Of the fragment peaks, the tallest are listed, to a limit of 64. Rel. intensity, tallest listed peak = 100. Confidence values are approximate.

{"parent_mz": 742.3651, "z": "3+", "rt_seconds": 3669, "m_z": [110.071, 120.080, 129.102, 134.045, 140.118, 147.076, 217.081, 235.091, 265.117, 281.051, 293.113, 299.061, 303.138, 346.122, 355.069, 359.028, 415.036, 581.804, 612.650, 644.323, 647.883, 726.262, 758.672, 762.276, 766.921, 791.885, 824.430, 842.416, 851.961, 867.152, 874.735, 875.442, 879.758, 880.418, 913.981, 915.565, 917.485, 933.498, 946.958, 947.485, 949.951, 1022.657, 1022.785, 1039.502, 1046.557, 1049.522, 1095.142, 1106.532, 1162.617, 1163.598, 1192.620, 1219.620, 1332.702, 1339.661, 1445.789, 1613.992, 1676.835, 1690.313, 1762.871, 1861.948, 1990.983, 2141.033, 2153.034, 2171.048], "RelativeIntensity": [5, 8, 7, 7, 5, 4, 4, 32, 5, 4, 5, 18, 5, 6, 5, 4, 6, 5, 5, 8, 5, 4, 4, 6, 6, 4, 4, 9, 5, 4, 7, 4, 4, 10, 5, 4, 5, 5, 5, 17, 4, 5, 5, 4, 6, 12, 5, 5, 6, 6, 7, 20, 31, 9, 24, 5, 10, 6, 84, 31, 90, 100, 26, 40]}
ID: MPNKHNVEVLGILSDDVETD (confidence 99%)
Theoretical neutral mass: 2224.0682 Da; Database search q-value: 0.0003; Protein: GSPT1 protein (GSPT1, A7YWL9)
Peak annotations: immonium H = 110.07; y1 = 134.05; y2-H2O = 217.08; y2 = 235.09; y3-H2O = 346.12; b10++ = 581.80; y7-H2O = 762.28; b14++ = 766.92; b15++ = 824.43; b9 = 1049.52; b11 = 1219.62; b12 = 1332.70; b13 = 1445.79; b16 = 1762.87; b17 = 1861.95; b18 = 1990.98

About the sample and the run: Sample source (organism): Bos taurus. The spectra come from peptides that were not subjected to protease digestion.